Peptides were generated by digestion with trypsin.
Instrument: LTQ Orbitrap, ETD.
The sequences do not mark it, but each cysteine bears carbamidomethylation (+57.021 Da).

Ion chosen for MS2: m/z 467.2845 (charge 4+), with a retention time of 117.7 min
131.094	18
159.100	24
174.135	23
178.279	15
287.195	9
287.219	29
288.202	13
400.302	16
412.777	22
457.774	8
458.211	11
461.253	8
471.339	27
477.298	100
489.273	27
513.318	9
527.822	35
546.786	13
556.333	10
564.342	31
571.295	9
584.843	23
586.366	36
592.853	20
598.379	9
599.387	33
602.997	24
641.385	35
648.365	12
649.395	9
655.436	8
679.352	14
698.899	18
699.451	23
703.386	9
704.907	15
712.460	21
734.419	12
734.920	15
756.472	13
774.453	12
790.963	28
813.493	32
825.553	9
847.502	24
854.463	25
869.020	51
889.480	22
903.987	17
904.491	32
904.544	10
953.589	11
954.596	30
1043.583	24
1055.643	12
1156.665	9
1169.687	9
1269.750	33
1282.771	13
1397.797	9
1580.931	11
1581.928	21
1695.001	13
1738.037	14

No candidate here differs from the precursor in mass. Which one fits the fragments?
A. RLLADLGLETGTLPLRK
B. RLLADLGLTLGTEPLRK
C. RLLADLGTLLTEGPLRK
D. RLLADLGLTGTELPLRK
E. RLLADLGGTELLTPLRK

E, i.e. RLLADLGGTELLTPLRK.

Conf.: 99%
Annotation: 131.094 [z1], 174.135 [c1], 287.195 [z2], 287.219 [c2], 288.202 [z2+H], 400.302 [c3], 412.777 [z7²⁺], 457.774 [c9²⁺], 471.339 [c4], 477.298 [z8²⁺], 527.822 [z9²⁺], 556.333 [z10²⁺], 584.843 [z11²⁺], 586.366 [c5], 598.379 [z5], 599.387 [z5+H], 641.385 [z12²⁺], 698.899 [z13²⁺], 699.451 [c6], 756.472 [c7], 813.493 [c8], 825.553 [z7+H], 847.502 [z16²⁺], 869.020 [c16²⁺], 953.589 [z8], 954.596 [z8+H], 1043.583 [c10], 1055.643 [z9+H], 1156.665 [c11], 1169.687 [z11+H], 1269.750 [c12], 1282.771 [z12+H], 1397.797 [z13+H], 1580.931 [c15], 1581.928 [z15+H], 1695.001 [z16+H]